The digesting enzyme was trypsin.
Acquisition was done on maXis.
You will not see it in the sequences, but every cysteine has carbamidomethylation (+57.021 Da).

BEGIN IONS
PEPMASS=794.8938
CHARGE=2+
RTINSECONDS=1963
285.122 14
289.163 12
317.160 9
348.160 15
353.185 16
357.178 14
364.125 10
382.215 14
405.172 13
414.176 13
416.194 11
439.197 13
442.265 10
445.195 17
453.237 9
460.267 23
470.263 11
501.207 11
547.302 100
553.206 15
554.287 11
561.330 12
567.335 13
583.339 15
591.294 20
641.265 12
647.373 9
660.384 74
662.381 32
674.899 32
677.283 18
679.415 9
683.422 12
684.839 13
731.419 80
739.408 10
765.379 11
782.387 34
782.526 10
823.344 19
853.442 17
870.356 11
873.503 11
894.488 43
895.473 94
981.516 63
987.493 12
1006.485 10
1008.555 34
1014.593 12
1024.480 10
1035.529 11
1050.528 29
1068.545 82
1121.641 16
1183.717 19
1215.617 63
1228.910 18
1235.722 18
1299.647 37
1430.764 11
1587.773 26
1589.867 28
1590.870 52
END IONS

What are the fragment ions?
460.267  y_3 +WVR
547.302  y_4 +S
660.384  y_5 +I
731.419  y_6 +A
894.488  y_7 +Y
981.516  y_8 +S
1068.545  y_9 +S
1215.617  y_10 +F
1050.528  y_9-H2O
1299.647  y_11-NH3
677.283  b_8-H2O
1024.480  b_11-H2O

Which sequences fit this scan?
#1 ASGGTFSSYAISWVR, probability 99%